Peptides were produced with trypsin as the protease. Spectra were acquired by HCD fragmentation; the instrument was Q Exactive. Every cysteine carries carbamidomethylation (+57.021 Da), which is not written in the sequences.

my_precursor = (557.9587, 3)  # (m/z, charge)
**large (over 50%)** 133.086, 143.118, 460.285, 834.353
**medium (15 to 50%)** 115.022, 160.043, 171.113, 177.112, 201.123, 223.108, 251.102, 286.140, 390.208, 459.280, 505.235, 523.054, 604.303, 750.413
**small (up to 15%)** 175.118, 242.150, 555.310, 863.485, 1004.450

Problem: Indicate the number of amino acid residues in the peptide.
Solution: 16 residues.

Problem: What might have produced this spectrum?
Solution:
1. AVDIVGIAVDDVDQSR, probability 0.99

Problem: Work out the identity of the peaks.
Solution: 175.118 -> y1 | 390.208 -> y3 | 505.235 -> y4 | 604.303 -> y5 | 834.353 -> y7 | 1004.450 -> y9 | 171.113 -> b2 | 286.140 -> b3 | 555.310 -> b6 | 143.118 -> a2 | 242.150 -> GIA internal

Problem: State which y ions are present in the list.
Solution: y1, y3, y4, y5, y7 and y9.